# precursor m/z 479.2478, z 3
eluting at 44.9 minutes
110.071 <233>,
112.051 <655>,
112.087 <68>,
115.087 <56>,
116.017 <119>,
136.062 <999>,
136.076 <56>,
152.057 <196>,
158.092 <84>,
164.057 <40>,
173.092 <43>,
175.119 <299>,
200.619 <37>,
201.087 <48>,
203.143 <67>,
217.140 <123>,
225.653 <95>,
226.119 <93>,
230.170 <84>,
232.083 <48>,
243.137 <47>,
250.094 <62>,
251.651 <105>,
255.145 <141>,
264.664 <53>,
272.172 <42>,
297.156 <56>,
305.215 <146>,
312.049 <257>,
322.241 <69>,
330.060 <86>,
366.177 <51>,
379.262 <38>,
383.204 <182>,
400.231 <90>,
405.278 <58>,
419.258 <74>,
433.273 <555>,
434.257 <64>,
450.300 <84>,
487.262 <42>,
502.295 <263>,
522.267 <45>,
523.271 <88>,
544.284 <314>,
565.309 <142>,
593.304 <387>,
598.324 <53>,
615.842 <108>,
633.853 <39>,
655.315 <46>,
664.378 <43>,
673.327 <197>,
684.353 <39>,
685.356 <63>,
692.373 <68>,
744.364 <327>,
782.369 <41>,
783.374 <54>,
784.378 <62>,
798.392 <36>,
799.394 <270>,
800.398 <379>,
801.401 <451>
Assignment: (tmtpro)-QC(cam)VAEGSPQR [fairly high, 95%]
PTMs: a TMTpro tag on the N-terminus and carbamidomethylation on C2
Monoisotopic mass: 1434.7210 Da
Share of listed intensity explained: 33%
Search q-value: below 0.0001
Protein: Nidogen-1 (NID1, P14543)
Residues: 424-433
Ion assignments:
m/z 175.119: y1
m/z 400.231: y3
m/z 200.619: y3++
m/z 487.262: y4
m/z 544.284: y5
m/z 673.327: y6
m/z 744.364: y7
m/z 433.273: b1
m/z 593.304: b2
m/z 692.373: b3
m/z 158.092: y1-NH3
m/z 383.204: y3-NH3
m/z 655.315: y6-H2O
m/z 405.278: a1
m/z 565.309: a2
m/z 664.378: a3
m/z 112.087: imm. R-NH3
m/z 305.215: intact tag

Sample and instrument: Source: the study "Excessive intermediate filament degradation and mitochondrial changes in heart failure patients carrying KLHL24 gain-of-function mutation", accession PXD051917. Organism(s): Homo sapiens. The protease used was trypsin. Instrument = Orbitrap Exploris 480; fragmentation = HCD.